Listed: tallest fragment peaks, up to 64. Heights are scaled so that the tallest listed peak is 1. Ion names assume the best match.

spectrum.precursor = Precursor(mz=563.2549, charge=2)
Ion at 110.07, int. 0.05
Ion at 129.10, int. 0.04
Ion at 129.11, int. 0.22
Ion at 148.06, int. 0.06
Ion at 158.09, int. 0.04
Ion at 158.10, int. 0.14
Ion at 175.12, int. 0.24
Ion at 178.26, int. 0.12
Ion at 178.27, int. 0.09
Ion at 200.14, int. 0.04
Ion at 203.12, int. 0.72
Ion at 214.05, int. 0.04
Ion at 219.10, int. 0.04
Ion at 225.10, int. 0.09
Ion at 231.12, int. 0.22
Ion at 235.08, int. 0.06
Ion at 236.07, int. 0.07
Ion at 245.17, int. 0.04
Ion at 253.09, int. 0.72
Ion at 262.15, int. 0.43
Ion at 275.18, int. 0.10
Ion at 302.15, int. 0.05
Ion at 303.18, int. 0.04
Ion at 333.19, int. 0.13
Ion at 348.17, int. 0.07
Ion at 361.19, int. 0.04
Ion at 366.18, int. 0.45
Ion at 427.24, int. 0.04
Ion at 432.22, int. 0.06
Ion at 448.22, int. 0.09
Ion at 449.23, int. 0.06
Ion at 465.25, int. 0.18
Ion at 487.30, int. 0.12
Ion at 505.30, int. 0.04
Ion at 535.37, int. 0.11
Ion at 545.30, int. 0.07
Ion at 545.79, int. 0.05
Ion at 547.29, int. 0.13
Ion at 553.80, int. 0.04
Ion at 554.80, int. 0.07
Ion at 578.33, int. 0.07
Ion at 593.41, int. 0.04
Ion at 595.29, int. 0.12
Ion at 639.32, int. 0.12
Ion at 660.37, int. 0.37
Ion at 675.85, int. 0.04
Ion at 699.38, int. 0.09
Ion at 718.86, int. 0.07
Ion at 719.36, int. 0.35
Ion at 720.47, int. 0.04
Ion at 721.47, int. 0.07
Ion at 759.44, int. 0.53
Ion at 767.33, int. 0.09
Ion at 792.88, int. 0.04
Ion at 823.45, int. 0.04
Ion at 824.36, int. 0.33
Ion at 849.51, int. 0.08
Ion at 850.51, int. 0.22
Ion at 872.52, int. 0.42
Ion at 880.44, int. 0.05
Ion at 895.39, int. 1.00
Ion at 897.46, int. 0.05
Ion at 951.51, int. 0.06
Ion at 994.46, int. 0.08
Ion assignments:
- y_1, 175.12
- y_3, 333.19
- y_4, 448.22
- y_5, 595.29
- y_7, 767.33
- y_8, 824.36
- y_9, 895.39
- y_10, 994.46
- b_2, 231.12
- b_3, 302.15
- y_1-NH3, 158.09
- a_2, 203.12
Candidate peptides:
1. MVAGGDFDTGR 99%
Chemical formula: C46H72N14O17S | Precursor error: +2.8 ppm | Intensity explained: 32% | Backbone bonds with an ion: 8 of 10 | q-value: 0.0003 | Protein's organism: Rhizobium etli | Precursor neutral mass: 1124.495 Da | Stretches of unproven order: G5-D6, T9-G10
Likely co-fragmented peptide: DHLVIVADSR, 2+, precursor 562.81. Ions: b_2 253.09, y_2 262.15, b_3 366.18, b_4 465.25, y_5 547.29, b_5 578.33, y_6 660.37, y_7 759.44, y_8 872.52

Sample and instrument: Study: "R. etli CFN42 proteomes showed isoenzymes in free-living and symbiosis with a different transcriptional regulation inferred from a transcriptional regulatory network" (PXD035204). Species of origin: Rhizobium etli CFN 42. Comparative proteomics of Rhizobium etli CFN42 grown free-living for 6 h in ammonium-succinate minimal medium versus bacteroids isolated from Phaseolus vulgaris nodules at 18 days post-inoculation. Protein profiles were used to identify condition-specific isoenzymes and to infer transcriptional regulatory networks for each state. Experimental condition: strain: CFN42; material: bacteroids from root nodules; setting: symbiosis with Phaseolus vulgaris; time: 18 days post-inoculation. The proteins were cleaved with trypsin. Precursors were fragmented using HCD; instrument: LTQ.